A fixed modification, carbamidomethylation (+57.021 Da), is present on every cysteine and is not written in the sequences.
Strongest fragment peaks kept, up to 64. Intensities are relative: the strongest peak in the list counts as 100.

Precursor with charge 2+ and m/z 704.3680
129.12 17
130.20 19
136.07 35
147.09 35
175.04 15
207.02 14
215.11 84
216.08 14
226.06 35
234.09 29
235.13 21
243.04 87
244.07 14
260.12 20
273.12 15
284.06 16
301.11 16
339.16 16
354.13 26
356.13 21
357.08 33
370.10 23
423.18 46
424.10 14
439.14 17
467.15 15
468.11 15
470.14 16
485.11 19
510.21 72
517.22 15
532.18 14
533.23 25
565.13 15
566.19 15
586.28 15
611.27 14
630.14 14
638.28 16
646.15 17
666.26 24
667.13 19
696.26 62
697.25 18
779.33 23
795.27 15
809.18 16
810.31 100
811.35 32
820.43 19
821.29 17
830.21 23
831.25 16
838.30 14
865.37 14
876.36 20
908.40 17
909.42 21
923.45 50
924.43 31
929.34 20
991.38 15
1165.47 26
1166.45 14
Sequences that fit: {"IENQINWSYLK": "99%"}
Calculated mass: 1406.7194 Da
Precursor error: +1.4 ppm
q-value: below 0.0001
Protein match: DUF3768 domain-containing protein (Tery_2755, Q110Y6)
Organism: Trichodesmium erythraeum
Neutral mass: 1406.721 Da
Explained peaks:
  129.12 y1-H2O
  136.07 imm(Y)
  147.09 y1
  215.11 a2
  243.04 b2
  260.12 y2
  339.16 b3-H2O
  357.08 b3
  423.18 y3
  424.10 y3 M+1
  467.15 b4-H2O
  468.11 b4-NH3
  485.11 b4
  510.21 y4
  696.26 y5
  697.25 y5 M+1
  810.31 y6
  811.35 y6 M+1
  923.45 y7
  924.43 y7 M+1
  1165.47 y9
  1166.45 y9 M+1

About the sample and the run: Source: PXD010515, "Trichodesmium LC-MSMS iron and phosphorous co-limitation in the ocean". The sample under study is from Trichodesmium erythraeum IMS101. Digested with trypsin. MS/MS acquired on Orbitrap Fusion. The fragment scans are low resolution (about ±0.5 m/z).